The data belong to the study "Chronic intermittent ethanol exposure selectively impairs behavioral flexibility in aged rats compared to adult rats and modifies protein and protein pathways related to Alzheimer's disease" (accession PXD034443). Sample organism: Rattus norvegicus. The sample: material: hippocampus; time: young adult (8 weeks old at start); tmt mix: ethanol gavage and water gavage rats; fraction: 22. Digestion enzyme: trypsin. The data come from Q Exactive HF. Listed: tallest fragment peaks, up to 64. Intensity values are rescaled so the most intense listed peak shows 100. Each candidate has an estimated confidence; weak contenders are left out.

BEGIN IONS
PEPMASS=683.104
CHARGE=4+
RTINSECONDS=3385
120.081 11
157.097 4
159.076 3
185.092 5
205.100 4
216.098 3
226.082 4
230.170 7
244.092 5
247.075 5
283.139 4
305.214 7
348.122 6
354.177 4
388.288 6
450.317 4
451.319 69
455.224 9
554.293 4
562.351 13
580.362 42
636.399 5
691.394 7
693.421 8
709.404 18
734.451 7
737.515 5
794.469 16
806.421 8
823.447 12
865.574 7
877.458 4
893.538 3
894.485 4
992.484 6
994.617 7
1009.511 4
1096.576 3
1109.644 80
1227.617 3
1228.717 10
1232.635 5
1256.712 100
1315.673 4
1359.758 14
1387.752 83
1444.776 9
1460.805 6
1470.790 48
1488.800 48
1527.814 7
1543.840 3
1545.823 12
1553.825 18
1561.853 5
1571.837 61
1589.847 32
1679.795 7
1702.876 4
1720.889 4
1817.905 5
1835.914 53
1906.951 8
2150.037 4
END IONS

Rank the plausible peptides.
[TMTpro]-K[TMTpro]QEDFMTTMDANEEK[TMTpro]
Confidence in the match: 99%

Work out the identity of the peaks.
120.081 (imm. F), 216.098 (internal NE-CO), 226.082 (internal NE-H2O), 244.092 (internal NE), 247.075 (internal MD), 305.214 (whole tag), 348.122 (internal TMD), 451.319 (y1), 562.351 (y2-H2O), 580.362 (y2), 691.394 (y3-H2O), 709.404 (y3), 737.515 (b1), 806.421 (y4-NH3), 823.447 (y4), 865.574 (b2), 877.458 (y5-NH3), 894.485 (y5), 992.484 (y6-NH3), 994.617 (b3), 1009.511 (y6), 1109.644 (b4), 1228.717 (a5), 1256.712 (b5), 1359.758 (a6), 1387.752 (b6), 1460.805 (a7), 1470.790 (b7-H2O), 1488.800 (b7), 1561.853 (a8), 1571.837 (b8-H2O), 1589.847 (b8), 1702.876 (b9-H2O), 1720.889 (b9), 1817.905 (b10-H2O), 1835.914 (b10), 1906.951 (b11), 2150.037 (b13)

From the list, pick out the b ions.
b1, b2, b3, b4, b5, b6, b7, b8, b9, b10, b11 and b13.

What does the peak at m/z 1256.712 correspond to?
m/z 1256.712: b5, the first 5 residues (KQEDF), charge 1+.

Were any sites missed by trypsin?
The missed-cleavage count is 1, with no cut after K1.